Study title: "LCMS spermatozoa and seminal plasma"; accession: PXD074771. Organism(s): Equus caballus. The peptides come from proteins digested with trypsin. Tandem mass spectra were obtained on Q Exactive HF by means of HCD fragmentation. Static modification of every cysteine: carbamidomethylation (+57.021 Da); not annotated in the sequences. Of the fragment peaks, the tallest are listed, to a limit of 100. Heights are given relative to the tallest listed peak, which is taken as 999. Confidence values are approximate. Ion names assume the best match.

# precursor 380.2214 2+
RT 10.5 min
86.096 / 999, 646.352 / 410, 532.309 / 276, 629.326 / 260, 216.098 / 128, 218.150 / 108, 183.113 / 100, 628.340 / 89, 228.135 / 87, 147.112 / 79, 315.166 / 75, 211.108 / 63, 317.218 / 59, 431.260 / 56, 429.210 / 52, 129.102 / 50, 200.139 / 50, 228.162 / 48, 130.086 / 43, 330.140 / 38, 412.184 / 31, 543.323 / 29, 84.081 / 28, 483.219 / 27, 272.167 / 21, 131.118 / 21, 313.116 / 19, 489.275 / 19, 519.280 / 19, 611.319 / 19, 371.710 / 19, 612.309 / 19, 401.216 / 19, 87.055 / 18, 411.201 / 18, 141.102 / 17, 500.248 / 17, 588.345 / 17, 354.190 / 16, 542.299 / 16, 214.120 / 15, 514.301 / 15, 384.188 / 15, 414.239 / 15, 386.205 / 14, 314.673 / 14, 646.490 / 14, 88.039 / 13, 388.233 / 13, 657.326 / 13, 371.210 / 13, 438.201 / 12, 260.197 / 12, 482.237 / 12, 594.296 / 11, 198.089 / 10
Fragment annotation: y1 (147.11) | y2 (218.15) | y3 (317.22) | y4 (431.26) | y5 (532.31) | y6 (646.35) | b2 (228.14) | y1-H2O (129.10) | y1-NH3 (130.09) | y4-NH3 (414.24) | y5-H2O (514.30) | y6-H2O (628.34) | y6-NH3 (629.33) | y6-H2O++ (314.67) | y6-NH3++ (315.17) | b2-NH3 (211.11) | a2 (200.14) | precursor-NH3++ (371.71) | internal NT-H2O (198.09) | internal NV (214.12) | internal NT (216.10) | internal NTN (330.14) | internal TNVA (386.21) | internal NTNV (429.21) | immonium K-NH3 (84.08) | immonium L/I (86.10) | immonium N (87.06)
Call: LNTNVAK (almost certain)
Elemental formula: C32H58N10O11 | Theoretical neutral mass: 758.4287 Da | Precursor mass error: -0.5 ppm | Backbone bonds with an ion: 6 of 6 | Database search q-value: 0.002 | Order not shown by the fragments: none